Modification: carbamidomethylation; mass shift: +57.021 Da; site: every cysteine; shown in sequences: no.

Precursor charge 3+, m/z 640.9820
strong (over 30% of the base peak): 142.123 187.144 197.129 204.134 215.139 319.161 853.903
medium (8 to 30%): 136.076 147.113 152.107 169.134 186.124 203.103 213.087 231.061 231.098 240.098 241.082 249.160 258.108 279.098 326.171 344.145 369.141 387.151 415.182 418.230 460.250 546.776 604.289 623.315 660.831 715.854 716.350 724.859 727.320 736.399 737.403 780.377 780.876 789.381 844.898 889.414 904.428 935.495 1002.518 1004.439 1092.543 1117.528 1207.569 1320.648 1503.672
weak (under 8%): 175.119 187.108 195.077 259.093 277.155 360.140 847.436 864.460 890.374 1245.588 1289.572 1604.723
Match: LTEEQLDNFRQEVDGK
Match confidence: 0.99
Modified residues: none; Calculated mass: 1919.9225 Da; Explained intensity: 71%; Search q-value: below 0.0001; Protein: Pyruvate dehydrogenase E1 component (aceE, B6ELF6); Location: 156-171; Observed mass: 1919.924 Da; Residues the ladder does not order: N8-E12
Peak annotations: 204.134 [y2], 187.144 [a2], 197.129 [b2-H2O], 319.161 [y3], 215.139 [b2], 853.903 [y14^2], 241.082 [EE-H2O internal], 344.145 [EVD internal], 231.098 [TE internal], 660.831 [y11^2], 789.381 [y13^2], 369.141 [EEQ-H2O internal], 203.103 [TE-CO internal], 904.428 [y15^2], 186.124 [y2-H2O], 716.350 [y12-NH3^2], 1207.569 [y10], 724.859 [y12^2], 147.113 [y1], 604.289 [y10^2], 546.776 [y9^2], 258.108 [EQ internal], 326.171 [b3-H2O], 780.876 [y13-NH3^2], 844.898 [y14-H2O^2], 213.087 [TE-H2O internal], 1092.543 [y9], 418.230 [y4], 780.377 [y13-H2O^2], 240.098 [EQ-H2O internal], 715.854 [y12-H2O^2], 1320.648 [y11], 387.151 [EEQ internal], 187.108 [y2-NH3], 360.140 [TEE internal], 259.093 [EE internal]

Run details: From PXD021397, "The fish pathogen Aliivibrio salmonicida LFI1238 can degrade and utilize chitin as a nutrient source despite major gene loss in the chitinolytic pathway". The sample material stems from Aliivibrio salmonicida LFI1238. Sample details: strain: LFI1238; medium: minimal medium with 1% beta-chitin as sole carbon source; time: mid-exponential phase. Proteins were digested with trypsin. Instrument = Q Exactive; fragmentation = HCD.